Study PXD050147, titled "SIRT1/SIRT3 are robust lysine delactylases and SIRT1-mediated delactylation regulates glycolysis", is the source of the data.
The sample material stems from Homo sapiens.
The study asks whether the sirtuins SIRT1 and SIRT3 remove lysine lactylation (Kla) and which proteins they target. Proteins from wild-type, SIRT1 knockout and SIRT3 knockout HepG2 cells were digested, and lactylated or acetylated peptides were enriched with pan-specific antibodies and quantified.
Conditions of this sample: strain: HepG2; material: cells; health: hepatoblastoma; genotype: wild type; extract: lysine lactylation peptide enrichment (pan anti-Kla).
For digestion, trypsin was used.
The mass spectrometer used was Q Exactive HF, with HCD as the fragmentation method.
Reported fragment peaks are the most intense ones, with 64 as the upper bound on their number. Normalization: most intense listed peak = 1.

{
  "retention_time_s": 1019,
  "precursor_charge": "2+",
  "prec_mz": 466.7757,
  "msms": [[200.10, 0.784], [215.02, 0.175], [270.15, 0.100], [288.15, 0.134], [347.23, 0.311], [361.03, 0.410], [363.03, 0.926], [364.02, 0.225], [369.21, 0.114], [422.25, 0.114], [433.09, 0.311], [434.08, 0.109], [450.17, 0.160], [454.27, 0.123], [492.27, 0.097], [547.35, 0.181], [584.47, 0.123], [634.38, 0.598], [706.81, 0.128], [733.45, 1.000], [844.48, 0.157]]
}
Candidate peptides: {"AQVSK(lac)SLK": "75%"}
Neutral mass: 931.537 Da
Ions assigned: y3 at 347.23; y4 at 547.35; y5 at 634.38; y6 at 733.45; b2 at 200.10; y7-NH3 at 844.48; y7-H2O²⁺ at 422.25